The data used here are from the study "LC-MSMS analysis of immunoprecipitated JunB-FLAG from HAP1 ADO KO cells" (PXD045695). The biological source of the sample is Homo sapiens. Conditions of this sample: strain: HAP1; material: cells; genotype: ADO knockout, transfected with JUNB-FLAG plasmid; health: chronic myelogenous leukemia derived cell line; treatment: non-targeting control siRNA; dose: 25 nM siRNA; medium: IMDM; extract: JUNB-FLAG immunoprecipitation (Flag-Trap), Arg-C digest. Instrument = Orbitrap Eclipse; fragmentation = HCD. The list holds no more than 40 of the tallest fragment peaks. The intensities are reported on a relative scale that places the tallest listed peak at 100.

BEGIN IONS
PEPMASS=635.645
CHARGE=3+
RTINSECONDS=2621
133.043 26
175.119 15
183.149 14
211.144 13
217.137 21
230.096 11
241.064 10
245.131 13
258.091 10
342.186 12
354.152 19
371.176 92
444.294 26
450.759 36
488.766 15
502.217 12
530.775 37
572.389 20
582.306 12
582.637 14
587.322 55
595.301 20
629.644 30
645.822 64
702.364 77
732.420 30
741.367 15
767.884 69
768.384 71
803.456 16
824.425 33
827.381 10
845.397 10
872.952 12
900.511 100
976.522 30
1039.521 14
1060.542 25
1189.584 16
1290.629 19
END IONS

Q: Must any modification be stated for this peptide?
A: Reportable modification: yes; carbamidomethylation on C1, carbamidomethylation on C8 and carbamidomethylation on C11.

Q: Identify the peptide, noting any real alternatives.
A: C(cam)PLMLTEC(cam)PAC(cam)KGLVR
Conf.: 0.99

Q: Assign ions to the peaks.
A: 133.043: a1; 175.119: y1; 183.149: PL-CO internal; 211.144: PL internal; 217.137: LM-CO internal; 230.096: a2; 245.131: LM internal; 258.091: b2; 342.186: PLM internal; 371.176: b3; 444.294: y4; 450.759: y8²⁺; 502.217: b4; 530.775: y9²⁺; 572.389: y5; 582.306: y15³⁺; 582.637: y15³⁺ 13C; 595.301: y10²⁺; 629.644: precursor-H2O³⁺; 645.822: y11²⁺; 702.364: y12²⁺; 732.420: y6; 767.884: y13²⁺; 768.384: y13²⁺ 13C; 803.456: y7; 824.425: y14²⁺; 827.381: b7-H2O; 845.397: b7; 872.952: y15²⁺; 900.511: y8; 1060.542: y9; 1189.584: y10; 1290.629: y11